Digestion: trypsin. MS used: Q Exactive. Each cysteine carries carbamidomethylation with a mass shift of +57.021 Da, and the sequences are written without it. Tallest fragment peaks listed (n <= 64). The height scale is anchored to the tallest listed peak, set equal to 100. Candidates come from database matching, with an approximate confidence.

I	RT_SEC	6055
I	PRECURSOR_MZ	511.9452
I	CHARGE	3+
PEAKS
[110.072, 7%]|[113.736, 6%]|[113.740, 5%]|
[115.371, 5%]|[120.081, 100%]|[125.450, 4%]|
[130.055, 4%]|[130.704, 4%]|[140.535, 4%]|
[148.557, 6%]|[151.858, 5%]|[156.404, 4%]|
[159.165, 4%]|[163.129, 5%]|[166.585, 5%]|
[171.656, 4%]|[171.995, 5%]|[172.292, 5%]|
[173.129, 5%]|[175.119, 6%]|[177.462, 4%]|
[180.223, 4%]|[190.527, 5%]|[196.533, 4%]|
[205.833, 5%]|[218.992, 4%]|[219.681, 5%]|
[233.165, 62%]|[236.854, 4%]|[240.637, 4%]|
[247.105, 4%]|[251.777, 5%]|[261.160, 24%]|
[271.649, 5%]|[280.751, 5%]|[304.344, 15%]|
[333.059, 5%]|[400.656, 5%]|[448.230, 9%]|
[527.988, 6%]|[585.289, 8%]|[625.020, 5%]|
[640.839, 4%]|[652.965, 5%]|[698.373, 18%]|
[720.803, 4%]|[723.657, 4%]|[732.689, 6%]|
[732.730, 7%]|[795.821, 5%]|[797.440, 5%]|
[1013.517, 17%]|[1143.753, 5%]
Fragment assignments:
y(1) +R	175.119
y(3) +SW	448.230
y(4) +H	585.289
y(5) +L	698.373
y(6) +V	797.440
y(8) +DT	1013.517
b(2) +LF	261.160
a(2)	233.165
immonium H	110.072
immonium F	120.081
Assignment: LFLFDTVLHSWR (99%)
Theoretical neutral mass: 1532.8140 Da | Mass error: -0.1 ppm | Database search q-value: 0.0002